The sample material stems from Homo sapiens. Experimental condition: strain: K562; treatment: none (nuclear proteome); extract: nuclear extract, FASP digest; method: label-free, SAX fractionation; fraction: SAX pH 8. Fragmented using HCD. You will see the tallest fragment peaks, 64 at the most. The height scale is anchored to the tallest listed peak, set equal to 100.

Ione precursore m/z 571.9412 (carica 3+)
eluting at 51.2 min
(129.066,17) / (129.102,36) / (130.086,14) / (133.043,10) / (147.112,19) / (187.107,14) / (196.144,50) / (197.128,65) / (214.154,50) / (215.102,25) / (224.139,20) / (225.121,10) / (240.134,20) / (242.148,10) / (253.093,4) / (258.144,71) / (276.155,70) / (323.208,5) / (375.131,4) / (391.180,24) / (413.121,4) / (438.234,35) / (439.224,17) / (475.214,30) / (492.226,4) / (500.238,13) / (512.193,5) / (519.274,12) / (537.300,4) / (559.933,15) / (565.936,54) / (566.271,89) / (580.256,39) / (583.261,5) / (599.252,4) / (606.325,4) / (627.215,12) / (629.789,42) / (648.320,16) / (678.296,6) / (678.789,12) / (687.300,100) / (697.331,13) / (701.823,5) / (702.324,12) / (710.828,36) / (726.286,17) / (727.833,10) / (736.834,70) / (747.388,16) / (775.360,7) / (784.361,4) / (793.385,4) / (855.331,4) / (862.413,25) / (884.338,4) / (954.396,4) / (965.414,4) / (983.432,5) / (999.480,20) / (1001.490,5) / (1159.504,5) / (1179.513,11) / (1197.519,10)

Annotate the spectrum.
y1 = 147.112, y2 = 276.155, y3 = 391.180, y4 = 519.274, y5 = 648.320, y6 = 747.388, y7 = 862.413, y8 = 999.480, y8(2+) = 500.238, y9 = 1159.504, y9(2+) = 580.256, y10(2+) = 629.789, y11(2+) = 687.300, y12(2+) = 736.834, y13(2+) = 793.385, b2 = 242.148, b13(2+) = 784.361, y1-H2O = 129.102, y1-NH3 = 130.086, y2-H2O = 258.144, y11-H2O(2+) = 678.296, y11-NH3(2+) = 678.789, y12-H2O(2+) = 727.833, b2-H2O = 224.139, b2-NH3 = 225.121, b3-H2O = 323.208, b4-H2O = 438.234, b4-NH3 = 439.224, b5-H2O = 537.300, b6-H2O = 697.331, b8-H2O(2+) = 475.214, b12-H2O(2+) = 710.828, b13-H2O(2+) = 775.360, a2 = 214.154, p-H2O(3+) = 565.936, p-NH3(3+) = 566.271, VD-CO internal = 187.107, VD internal = 215.102, HD internal = 253.093, DVC[Carbamidomethyl] internal = 375.131, C[Carbamidomethyl]HD internal = 413.121, DVC[Carbamidomethyl]H internal = 512.193, immonium C(cam) = 133.043

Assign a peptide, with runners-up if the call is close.
1) QIVDVC[Carbamidomethyl]HDVEKDEK, 0.99

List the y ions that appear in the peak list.
y1, y2, y3, y4, y5, y6, y7, y8, y9, y10, y11, y12 and y13.

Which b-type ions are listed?
b2 and b13.

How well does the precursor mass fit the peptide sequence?
Calculated m/z: 571.9419; error: -1.3 ppm.